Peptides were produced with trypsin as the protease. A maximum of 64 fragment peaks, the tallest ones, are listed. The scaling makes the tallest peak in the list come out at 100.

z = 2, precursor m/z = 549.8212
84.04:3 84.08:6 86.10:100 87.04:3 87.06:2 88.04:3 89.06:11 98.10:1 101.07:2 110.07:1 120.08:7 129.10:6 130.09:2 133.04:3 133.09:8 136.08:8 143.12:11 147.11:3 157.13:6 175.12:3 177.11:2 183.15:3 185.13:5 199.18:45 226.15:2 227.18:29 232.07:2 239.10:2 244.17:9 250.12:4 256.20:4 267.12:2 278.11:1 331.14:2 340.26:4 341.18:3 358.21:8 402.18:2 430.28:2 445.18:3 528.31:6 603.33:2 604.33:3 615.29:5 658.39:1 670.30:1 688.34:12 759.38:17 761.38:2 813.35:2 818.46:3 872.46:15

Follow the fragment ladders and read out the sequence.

The 2+ precursor ion, m/z 549.8212, has neutral mass 1097.628 Da.

y ladder from the C-terminus, baseline water + proton = 19.018:
y1 147.11: +128.09 = K
y2 244.17: +97.06 = P
y3 358.21: +114.04 = N
y5 528.31: +170.10 = tentatively A + V, or G + L/I, order unknown
y6 688.34: +160.03 = C(+57.02)
y7 759.38: +71.04 = A
y8 872.46: +113.08 = L/I
The whole peptide (MH+) lies 226.18 above the last y ion, matching tentatively L/I + L/I

b ions, from the N-terminus, starting at a proton (1.007):
b2 227.18: +226.17 = tentatively L/I + L/I
b3 340.26: +113.08 = L/I

So far the sequence reads [226.17]LAC[+57.0215][170.10]NPK, with masses in place of the unread parts. L is written for L/I.

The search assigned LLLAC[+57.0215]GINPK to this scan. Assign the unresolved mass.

LL accounts for the 226.17 gap (calc. 226.168).
GI accounts for the 170.10 gap (calc. 170.106).
Calculated mass 1097.627 Da; observed 1097.628 Da.

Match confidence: near certain
Fragment assignments: 147.11 y1, 244.17 y2, 358.21 y3, 528.31 y5, 688.34 y6, 759.38 y7, 872.46 y8, 227.18 b2, 340.26 b3, 129.10 y1-H2O, 130.09 y1-NH3, 226.15 y2-H2O, 341.18 y3-NH3, 199.18 a2, 157.13 int(LA-CO), 185.13 int(LA), 232.07 int(AC[+57.0215]), 331.14 int(C[+57.0215]GI), 402.18 int(LAC[+57.0215]G), 445.18 int(C[+57.0215]GIN), 84.08 immonium K-NH3, 86.10 immonium L/I, 87.06 immonium N, 133.04 immonium C(cam)